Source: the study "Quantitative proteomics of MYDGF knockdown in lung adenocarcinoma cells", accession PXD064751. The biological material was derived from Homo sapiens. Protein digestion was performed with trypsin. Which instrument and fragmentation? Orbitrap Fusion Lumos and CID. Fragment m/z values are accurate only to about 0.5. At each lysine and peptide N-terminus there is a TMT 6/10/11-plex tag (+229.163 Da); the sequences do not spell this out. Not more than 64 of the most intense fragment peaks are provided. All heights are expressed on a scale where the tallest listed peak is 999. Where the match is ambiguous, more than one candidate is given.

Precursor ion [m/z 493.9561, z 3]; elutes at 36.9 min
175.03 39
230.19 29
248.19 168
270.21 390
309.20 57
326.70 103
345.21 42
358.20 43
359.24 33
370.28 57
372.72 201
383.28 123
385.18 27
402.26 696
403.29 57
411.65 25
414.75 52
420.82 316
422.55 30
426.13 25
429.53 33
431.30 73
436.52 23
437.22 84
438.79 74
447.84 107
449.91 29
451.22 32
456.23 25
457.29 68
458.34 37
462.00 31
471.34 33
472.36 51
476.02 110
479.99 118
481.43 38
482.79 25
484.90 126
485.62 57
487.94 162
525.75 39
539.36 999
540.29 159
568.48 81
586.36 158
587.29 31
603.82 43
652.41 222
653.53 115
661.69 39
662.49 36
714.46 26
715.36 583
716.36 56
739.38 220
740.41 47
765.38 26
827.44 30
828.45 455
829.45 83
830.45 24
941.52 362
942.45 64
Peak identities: 175.03 (y1 +R); 402.26 (y4 +GAV); 539.36 (y5 +H); 270.21 (y5^2); 652.41 (y6 +L); 326.70 (y6^2); 383.28 (y7^2 +I); 447.84 (y8^2 +E); 586.36 (b3 +N(deam)LQ); 715.36 (b4 +E); 828.45 (b5 +I); 414.75 (b5^2); 941.52 (b6 +L); 471.34 (b6^2); 603.82 (b9^2 +HGA); 568.48 (y10^2 or b8^2); 487.94 (precursor-18^3); 403.29 (y4+i); 540.29 (y5+i); 587.29 (b3+i); 716.36 (b4+i); 829.45 (b5+i); 942.45 (b6+i)
Candidates, best first:
1. N(deam)LQEILHGAVR | favoured, 70%
2. NLQ(deam)EILHGAVR | outside chance, 30%
Precursor neutral mass: 1478.846 Da